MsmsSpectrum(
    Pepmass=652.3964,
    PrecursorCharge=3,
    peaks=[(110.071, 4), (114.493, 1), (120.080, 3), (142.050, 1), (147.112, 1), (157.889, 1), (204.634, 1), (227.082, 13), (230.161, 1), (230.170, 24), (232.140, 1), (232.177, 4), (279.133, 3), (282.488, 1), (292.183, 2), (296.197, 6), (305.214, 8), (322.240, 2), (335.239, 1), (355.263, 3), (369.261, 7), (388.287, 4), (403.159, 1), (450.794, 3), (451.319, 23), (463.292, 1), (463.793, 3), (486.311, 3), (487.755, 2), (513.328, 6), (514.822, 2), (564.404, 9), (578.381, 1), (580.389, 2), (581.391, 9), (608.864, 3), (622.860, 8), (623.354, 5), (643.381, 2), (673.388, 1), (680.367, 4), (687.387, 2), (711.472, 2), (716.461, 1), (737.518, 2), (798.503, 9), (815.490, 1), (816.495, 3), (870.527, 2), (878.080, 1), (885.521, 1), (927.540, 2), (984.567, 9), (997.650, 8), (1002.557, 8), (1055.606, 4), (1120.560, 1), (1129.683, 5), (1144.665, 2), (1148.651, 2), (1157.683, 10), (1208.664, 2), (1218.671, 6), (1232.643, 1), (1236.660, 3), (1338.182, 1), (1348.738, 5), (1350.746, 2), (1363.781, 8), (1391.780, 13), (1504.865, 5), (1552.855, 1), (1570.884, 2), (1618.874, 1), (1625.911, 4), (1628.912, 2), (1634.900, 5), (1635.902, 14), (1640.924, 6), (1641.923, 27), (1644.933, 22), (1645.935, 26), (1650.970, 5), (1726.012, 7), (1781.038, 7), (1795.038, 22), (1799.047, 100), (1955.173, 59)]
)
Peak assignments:
451.319 y1
564.404 y2
711.472 y3
798.503 y4
927.540 y5
984.567 y6
1055.606 y7
1218.671 y8
737.518 b1
369.261 b1^2
450.794 b2^2
486.311 b3^2
514.822 b4^2
1157.683 b5
622.860 b6^2
1391.780 b7
1504.865 b8
687.387 b7-H2O^2
1129.683 a5
1363.781 a7
1955.173 precursor
120.080 immonium F
305.214 whole tag
ID: (tmtpro)-K(tmtpro)YAGESFIK(tmtpro)
Confidence in the match: 0.99
Modifications: a TMTpro tag on the N-terminus, a TMTpro tag on K1 and a TMTpro tag on K9
Chemical formula: C73[13C]21H150N14[15N]6O23
Monoisotopic mass: 1954.1709 Da
Mass error: -1.8 ppm
Intensity explained: 33%
Bonds covered: 8 of 8

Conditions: The proteins were cleaved with trypsin. Data acquired on Orbitrap Exploris 480. Processing: isotope clusters collapsed and converted to charge 1; other peaks left as measured.